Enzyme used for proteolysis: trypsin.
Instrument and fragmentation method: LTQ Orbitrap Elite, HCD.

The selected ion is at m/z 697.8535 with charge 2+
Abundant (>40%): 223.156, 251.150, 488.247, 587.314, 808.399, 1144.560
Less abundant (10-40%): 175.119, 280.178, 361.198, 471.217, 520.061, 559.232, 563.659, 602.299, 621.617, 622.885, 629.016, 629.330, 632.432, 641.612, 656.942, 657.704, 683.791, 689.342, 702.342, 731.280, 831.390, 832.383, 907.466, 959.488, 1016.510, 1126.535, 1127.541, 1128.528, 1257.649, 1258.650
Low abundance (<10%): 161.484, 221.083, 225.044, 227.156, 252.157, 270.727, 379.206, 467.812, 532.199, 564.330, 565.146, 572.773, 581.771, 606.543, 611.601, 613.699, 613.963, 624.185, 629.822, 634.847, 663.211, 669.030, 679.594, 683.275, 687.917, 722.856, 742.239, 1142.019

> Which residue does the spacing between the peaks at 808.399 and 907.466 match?
It works out to 99.067, which fits valine (V) (residue mass 99.068).

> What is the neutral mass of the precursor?
Computed: 1393.692 Da. Method: (m/z − 1.00728) × 2.

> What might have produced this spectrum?
HIQK[+57.0215]EDVPSER
Probability correct: 90%
Alternatives: none found

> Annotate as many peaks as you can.
| m/z | ion |
|---|---|
| 175.12 | y1 |
| 223.16 | a2 |
| 251.15 | b2 |
| 361.20 | b3-H2O |
| 379.21 | b3 |
| 471.22 | y4-NH3 |
| 488.25 | y4 |
| 564.33 | b4 |
| 572.77 | y9^2+ |
| 587.31 | y5 |
| 629.33 | y10^2+ |
| 689.34 | p-NH3^2+ |
| 702.34 | y6 |
| 808.40 | b6 |
| 831.39 | y7 |
| 907.47 | b7 |
| 1016.51 | y8 |
| 1126.54 | y9-H2O |
| 1127.54 | y9-NH3 |
| 1144.56 | y9 |
| 1257.65 | y10 |
| 1258.65 | y10 M+1 |